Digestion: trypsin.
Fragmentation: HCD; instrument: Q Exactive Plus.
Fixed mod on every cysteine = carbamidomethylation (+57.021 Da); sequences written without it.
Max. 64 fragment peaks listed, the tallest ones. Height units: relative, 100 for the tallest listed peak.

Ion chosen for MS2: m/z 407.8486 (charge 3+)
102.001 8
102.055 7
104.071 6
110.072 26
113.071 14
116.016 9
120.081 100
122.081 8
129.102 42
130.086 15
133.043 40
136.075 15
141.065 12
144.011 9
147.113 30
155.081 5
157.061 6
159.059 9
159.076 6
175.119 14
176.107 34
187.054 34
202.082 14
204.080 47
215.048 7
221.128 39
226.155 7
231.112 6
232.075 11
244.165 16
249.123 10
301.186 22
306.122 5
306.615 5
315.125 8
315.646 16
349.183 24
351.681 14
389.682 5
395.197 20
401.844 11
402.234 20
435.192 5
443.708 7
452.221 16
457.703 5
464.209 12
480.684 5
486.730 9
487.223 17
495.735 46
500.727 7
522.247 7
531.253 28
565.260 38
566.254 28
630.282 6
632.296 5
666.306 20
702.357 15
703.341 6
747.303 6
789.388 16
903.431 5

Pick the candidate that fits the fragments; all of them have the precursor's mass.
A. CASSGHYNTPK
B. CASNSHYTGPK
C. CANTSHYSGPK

Answer: B
In terms of matched b and y ions, the counts are 7 for A, 13 for B and 6 for C.

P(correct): 99%
Fragment annotation:
* 147.113 = y_1
* 244.165 = y_2
* 301.186 = y_3
* 402.234 = y_4
* 702.357 = y_6
* 351.681 = y_6^2+
* 789.388 = y_7
* 395.197 = y_7^2+
* 903.431 = y_8
* 452.221 = y_8^2+
* 495.735 = y_9^2+
* 531.253 = y_10^2+
* 232.075 = b_2
* 129.102 = y_1-H2O
* 130.086 = y_1-NH3
* 226.155 = y_2-H2O
* 443.708 = y_8-NH3^2+
* 486.730 = y_9-H2O^2+
* 487.223 = y_9-NH3^2+
* 522.247 = y_10-H2O^2+
* 480.684 = b_9-H2O^2+
* 133.043 = a_1
* 204.080 = a_2
* 401.844 = precursor-H2O^3+
* 141.065 = internal AS-H2O
* 155.081 = internal GP
* 159.076 = internal AS
* 202.082 = internal SN
* 110.072 = immonium H
* 136.075 = immonium Y